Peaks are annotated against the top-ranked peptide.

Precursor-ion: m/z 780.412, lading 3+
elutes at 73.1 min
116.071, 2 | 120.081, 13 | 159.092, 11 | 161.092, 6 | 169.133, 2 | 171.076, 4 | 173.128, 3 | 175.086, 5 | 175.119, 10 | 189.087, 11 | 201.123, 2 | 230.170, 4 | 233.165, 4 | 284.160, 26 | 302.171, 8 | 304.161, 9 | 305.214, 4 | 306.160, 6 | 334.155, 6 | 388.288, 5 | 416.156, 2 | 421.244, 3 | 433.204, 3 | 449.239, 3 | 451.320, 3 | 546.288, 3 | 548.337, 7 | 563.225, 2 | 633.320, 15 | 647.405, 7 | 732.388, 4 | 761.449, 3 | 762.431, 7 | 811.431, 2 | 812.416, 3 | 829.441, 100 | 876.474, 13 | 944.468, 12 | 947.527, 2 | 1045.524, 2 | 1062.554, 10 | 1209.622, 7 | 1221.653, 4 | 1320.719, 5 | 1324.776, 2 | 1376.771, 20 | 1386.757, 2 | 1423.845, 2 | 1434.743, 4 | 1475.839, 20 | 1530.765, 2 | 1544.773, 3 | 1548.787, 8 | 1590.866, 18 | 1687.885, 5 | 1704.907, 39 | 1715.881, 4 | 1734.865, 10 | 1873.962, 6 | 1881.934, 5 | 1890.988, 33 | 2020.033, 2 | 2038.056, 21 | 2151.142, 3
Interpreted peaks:
  175.12 y1 +R
  304.16 y2 +E
  433.20 y3 +E
  546.29 y4 +I
  633.32 y5 +S
  732.39 y6 +V
  829.44 y7 +P
  944.47 y8 +D
  1376.77 y9 +K[TMTpro]
  1475.84 y10 +V
  1590.87 y11 +D
  1704.91 y12 +N
  1890.99 y13 +W
  2038.06 y14 +F
  2151.14 y15 +I
  189.09 b2 +TS
  302.17 b3 +I
  449.24 b4 +F
  811.43 y7-H2O
  812.42 y7-NH3
  1687.89 y12-NH3
  1873.96 y13-NH3
  2020.03 y14-H2O
  171.08 b2-H2O
  284.16 b3-H2O
  161.09 a2
  421.24 a4
  173.13 int(SI-CO)
  201.12 int(SI)
  306.16 int(FW-CO)
  334.16 int(FW)
  416.16 int(WND)
  548.34 int(K[TMTpro]D)
  563.23 int(FWND)
  647.41 int(DVK[TMTpro])
  761.45 int(NDVK[TMTpro])
  762.43 int(DVK[TMTpro]D)
  120.08 F immonium
  159.09 W immonium
  305.21 cleaved tag
Suggested sequence: TSIFWNDVK[TMTpro]DPVSIEER (confidence 99%)
Chemical formula: C99[13C]7H164N24[15N]2O33; Theoretical neutral mass: 2338.2130 Da; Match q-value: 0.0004; Species: Rattus norvegicus; Neutral mass: 2338.214 Da; Stretches of unproven order: T1-S2

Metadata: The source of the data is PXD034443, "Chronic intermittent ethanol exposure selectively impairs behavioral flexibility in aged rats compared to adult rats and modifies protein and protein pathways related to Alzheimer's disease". The sample analysed here came from Rattus norvegicus. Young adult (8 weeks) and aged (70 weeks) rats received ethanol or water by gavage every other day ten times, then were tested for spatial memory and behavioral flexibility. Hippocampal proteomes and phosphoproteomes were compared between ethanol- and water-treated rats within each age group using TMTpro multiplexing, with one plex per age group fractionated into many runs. Sample conditions: material: hippocampus; time: young adult (8 weeks old at start); tmt mix: ethanol gavage and water gavage rats; fraction: 21. Digestion: trypsin. The instrument in this experiment was Q Exactive HF.